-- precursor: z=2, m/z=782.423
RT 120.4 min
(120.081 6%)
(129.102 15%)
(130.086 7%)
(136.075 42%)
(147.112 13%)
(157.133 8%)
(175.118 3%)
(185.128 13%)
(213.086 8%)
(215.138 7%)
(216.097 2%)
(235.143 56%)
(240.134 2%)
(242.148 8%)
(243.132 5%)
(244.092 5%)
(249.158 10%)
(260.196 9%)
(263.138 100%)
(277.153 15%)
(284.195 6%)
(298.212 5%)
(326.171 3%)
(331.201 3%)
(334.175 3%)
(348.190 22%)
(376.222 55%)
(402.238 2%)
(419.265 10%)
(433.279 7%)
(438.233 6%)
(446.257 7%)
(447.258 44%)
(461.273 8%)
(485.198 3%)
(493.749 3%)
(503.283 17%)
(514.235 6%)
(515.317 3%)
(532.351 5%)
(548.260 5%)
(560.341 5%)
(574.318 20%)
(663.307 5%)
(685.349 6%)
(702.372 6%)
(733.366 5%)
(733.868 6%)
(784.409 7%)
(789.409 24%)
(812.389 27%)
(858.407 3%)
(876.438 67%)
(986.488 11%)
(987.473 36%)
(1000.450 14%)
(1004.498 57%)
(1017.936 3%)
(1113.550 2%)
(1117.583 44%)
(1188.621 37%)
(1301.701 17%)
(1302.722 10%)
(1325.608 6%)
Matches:
1) VYLAIQSSQAGGELK [confident]
Calculated monoisotopic mass: 1562.8304 Da
Source protein: Host cell factor 1 (HCFC1, P51610)
Position in protein: 1925-1939
Species: Homo sapiens
Measured neutral mass: 1562.831 Da
Order taken from the database: V1-Y2, G12-E13
Annotated peaks: 263.138 = b2 | 876.438 = y9 | 1004.498 = y10 | 235.143 = a2 | 376.222 = b3 | 1117.583 = y11 | 447.258 = b4 | 136.075 = imm(Y) | 1188.621 = y12 | 987.473 = y10-NH3 | 789.409 = y8 | 348.190 = int(YLA) | 574.318 = y6 | 503.283 = y5 | 1301.701 = y13 | 129.102 = y1-H2O | 277.153 = int(YL) | 147.112 = y1 | 185.128 = int(LA) | 986.488 = y10-H2O | 419.265 = a4 | 249.158 = int(YL-CO) | 260.196 = y2 | 157.133 = int(LA-CO) | 242.148 = int(IQ) | 461.273 = int(YLAI) | 446.257 = y4 | 130.086 = y1-NH3 | 215.138 = int(EL-CO) | 702.372 = y7 | 685.349 = y7-NH3 | 560.341 = b5 | 244.092 = int(GGE) | 298.212 = int(LAI) | 532.351 = a5 | 243.132 = int(EL) | 493.749 = y10-H2O++ | 216.097 = int(QS)

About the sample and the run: Organism: Homo sapiens. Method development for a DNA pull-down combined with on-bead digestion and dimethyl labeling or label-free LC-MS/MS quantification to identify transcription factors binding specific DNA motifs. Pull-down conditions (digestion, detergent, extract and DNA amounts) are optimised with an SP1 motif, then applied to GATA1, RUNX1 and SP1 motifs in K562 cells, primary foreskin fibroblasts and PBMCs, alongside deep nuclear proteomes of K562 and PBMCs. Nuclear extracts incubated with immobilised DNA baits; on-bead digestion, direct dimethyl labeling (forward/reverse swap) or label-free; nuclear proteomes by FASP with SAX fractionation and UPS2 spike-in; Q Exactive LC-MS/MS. Method used for fragmentation: HCD.